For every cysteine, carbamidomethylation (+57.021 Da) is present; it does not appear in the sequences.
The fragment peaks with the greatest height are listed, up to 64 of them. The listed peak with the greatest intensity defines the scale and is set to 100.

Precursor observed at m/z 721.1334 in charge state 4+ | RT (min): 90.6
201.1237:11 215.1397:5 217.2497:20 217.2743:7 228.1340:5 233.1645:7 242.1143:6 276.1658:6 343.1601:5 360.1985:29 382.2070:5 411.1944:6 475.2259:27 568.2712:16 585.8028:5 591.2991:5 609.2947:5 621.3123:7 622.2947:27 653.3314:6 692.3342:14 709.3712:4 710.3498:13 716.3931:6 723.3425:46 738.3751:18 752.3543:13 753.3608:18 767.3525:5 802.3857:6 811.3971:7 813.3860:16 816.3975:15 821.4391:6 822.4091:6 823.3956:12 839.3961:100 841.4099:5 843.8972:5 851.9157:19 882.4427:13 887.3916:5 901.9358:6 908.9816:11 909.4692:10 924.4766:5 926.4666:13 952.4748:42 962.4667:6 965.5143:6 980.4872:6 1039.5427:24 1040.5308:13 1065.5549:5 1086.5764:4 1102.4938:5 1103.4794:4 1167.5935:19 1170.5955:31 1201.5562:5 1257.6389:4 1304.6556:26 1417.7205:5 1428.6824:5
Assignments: 276.1658 -> y2, 568.2712 -> y4, 738.3751 -> y6, 1039.5427 -> y9, 1167.5935 -> y10, 1304.6556 -> y11, 1417.7205 -> y12, 709.3712 -> y12++, 908.9816 -> y16++, 1086.5764 -> y19++, 609.2947 -> b5, 710.3498 -> b6, 839.3961 -> b7, 952.4748 -> b8, 1065.5549 -> b9, 965.5143 -> b17++, 822.4091 -> y7-NH3, 591.2991 -> b5-H2O, 692.3342 -> b6-H2O, 411.1944 -> b7-H2O++, 811.3971 -> a7, 924.4766 -> a8, 201.1237 -> int(SI), 215.1397 -> int(TL), 228.1340 -> int(LN)
Best hit: RYTSTTEILNATLIHQSITGLYETR (confidence 99%)
Modifications: none
Precursor error: +2.2 ppm
Bonds covered: 13 of 24
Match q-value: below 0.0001
Species: Streptococcus mutans
Measured neutral mass: 2880.504 Da
Order not fixed by the main ion series: R1-T5, N10-L13, I18-T19, G20-L21, Y22-E23, T24-R25

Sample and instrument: Sample origin: Streptococcus mutans serotype C. Recorded for this sample: material: cytoplasmic membrane; medium: Terleckyj defined medium; genotype: srtA deletion. Digested with trypsin. Measurements were performed with Q Exactive HF as the instrument.